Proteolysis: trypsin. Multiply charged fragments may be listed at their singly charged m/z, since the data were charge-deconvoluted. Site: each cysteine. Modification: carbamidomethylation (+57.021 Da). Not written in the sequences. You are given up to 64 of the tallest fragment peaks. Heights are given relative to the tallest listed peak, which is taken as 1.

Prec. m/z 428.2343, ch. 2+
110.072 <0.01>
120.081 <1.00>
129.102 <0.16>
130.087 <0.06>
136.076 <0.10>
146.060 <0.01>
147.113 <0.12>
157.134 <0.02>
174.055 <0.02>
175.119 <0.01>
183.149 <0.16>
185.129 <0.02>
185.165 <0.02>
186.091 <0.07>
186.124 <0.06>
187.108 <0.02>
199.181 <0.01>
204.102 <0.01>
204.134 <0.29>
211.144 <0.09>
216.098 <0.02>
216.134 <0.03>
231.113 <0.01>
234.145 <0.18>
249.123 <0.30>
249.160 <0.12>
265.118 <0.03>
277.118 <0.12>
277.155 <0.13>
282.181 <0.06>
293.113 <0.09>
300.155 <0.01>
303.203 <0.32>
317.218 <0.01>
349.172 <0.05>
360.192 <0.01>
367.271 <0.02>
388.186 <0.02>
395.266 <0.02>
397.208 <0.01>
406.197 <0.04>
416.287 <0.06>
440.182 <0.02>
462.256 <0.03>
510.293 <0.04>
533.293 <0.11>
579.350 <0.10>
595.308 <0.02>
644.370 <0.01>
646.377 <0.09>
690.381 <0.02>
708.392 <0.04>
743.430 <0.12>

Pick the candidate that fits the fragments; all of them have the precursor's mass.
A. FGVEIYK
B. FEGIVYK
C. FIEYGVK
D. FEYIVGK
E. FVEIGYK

D (FEYIVGK). For the b and y ions, the match counts are 2 for A, 4 for B, 4 for C, 8 for D and 2 for E.

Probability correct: 0.99
Peak identities:
120.081	imm. F
129.102	y1-H2O
130.087	y1-NH3
136.076	imm. Y
147.113	y1
186.124	y2-H2O
187.108	y2-NH3
204.134	y2
249.123	a2
249.160	internal YI-CO
265.118	internal EY-CO
277.118	b2
277.155	internal YI
293.113	internal EY
303.203	y3
388.186	internal EYI-H2O
406.197	internal EYI
416.287	y4
440.182	b3
579.350	y5
690.381	y6-H2O
708.392	y6